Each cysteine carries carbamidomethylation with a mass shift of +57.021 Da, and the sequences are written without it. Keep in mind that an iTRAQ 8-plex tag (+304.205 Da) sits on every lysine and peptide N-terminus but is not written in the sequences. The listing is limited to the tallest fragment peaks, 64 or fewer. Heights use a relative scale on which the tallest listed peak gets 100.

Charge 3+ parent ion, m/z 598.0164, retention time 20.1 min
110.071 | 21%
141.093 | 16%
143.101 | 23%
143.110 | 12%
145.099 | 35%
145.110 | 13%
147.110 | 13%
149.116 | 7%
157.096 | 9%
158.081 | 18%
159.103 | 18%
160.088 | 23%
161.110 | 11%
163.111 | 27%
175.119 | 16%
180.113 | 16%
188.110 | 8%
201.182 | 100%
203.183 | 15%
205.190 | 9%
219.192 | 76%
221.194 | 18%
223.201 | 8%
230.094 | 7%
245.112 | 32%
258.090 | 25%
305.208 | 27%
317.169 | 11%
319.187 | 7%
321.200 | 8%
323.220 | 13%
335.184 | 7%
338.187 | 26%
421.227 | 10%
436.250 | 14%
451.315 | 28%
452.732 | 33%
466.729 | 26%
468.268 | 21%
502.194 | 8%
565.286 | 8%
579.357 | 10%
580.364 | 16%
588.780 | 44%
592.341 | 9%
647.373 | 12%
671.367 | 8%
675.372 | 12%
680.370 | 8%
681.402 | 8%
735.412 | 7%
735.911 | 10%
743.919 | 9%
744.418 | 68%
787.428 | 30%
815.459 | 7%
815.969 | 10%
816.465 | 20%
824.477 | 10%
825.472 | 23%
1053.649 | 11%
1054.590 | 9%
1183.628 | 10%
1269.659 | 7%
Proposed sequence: MENKTEK, fairly confident, 90%
Theoretical neutral mass: 1791.0328 Da
Mass error: -3.1 ppm
Intensity explained: 10%
Bond coverage: 5 of 6
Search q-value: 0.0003
Organism: Penaeus vannamei
Order taken from the database: N3-K4
Assignments: 305.21: intact tag; 436.25: b1; 451.32: y1; 565.29: b2; 580.36: y2; 592.34: precursor-NH3+++; 671.37: b6++; 681.40: y3

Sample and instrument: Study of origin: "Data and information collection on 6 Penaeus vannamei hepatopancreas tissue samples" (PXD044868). Organism(s): Penaeus vannamei. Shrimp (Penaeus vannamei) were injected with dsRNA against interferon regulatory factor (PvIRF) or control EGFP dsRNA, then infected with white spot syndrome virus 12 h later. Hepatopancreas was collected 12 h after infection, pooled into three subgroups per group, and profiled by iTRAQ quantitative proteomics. Recorded for this sample: material: hepatopancreas; treatment: white spot syndrome virus infection; time: 12 h post infection. The proteins had been digested by trypsin. Instrument of acquisition: Q Exactive HF.